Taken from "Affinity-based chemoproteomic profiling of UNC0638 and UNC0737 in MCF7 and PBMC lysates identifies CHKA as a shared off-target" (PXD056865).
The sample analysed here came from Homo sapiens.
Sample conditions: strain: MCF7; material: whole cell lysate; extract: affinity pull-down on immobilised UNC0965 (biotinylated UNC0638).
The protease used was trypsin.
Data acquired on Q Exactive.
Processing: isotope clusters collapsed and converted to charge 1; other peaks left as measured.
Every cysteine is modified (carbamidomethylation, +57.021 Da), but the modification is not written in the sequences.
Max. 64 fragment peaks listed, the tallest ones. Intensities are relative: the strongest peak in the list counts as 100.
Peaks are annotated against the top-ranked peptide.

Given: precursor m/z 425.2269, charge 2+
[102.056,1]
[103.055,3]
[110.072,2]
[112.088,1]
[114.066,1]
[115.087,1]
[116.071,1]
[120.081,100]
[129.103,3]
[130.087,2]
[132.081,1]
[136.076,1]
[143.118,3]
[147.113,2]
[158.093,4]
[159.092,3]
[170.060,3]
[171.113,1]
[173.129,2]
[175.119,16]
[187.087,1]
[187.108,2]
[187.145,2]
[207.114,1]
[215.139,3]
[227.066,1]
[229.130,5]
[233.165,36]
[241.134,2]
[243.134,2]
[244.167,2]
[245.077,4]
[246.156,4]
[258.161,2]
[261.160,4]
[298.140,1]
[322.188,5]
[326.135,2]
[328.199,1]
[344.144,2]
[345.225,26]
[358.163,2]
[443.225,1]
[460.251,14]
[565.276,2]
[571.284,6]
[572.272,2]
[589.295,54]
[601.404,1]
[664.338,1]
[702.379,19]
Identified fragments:
* 102.056 = E immonium
* 112.088 = R-NH3 immonium
* 120.081 = F immonium
* 143.118 = VA-CO internal
* 158.093 = y1-NH3
* 171.113 = VA internal
* 175.119 = y1
* 215.139 = LE-CO internal
* 227.066 = ED-H2O internal
* 229.130 = y2-NH3
* 233.165 = a2
* 243.134 = LE internal
* 245.077 = ED internal
* 246.156 = y2
* 261.160 = b2
* 326.135 = EDV-H2O internal
* 328.199 = y3-NH3
* 344.144 = EDV internal
* 345.225 = y3
* 358.163 = LED internal
* 443.225 = y4-NH3
* 460.251 = y4
* 571.284 = y5-H2O
* 572.272 = y5-NH3
* 589.295 = y5
* 702.379 = y6
Match: FLEDVAR, confident, 99%
Mods: none; Chemical formula: C38H60N10O12; Error: +0.0 ppm; Intensity explained: 87%; Protein match: Box C/D snoRNA protein 1 (ZNHIT6, Q9NWK9); Location: 280-286; Taxon: Homo sapiens; Observed mass: 848.439 Da